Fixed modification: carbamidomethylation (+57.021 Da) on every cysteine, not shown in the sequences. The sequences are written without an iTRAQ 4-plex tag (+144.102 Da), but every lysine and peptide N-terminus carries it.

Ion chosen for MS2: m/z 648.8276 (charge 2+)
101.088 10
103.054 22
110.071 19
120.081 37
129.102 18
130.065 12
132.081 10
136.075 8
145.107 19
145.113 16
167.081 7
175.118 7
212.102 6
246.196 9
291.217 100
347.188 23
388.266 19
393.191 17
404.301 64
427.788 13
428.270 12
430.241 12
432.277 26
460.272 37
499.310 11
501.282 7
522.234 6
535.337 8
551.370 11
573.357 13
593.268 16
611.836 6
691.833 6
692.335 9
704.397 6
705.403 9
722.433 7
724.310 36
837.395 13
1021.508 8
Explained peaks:
* 175.118 = y1
* 393.191 = y3
* 522.234 = y4
* 593.268 = y5
* 724.310 = y6
* 837.395 = y7
* 1021.508 = y9
* 347.188 = b2
* 460.272 = b3
* 573.357 = b4
* 704.397 = b5
* 432.277 = a3
Best candidate: MALLMAEMSR
Confidence: 90%
Other contenders: nothing close
Mods: only the fixed ones
Chemical formula: C51[13C]3H97N14[15N]O15S3
Error: -8.9 ppm
Backbone bonds with an ion: 8 of 9
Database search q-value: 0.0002

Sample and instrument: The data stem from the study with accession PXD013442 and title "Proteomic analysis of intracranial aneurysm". This sample is of Homo sapiens origin. Recorded for this sample: material: brain vessel tissue; groups in itraq mix: control and three intracranial aneurysm subgroups (pooled). Proteolysis: trypsin. The mass spectrometer used was LTQ Orbitrap, with HCD as the fragmentation method.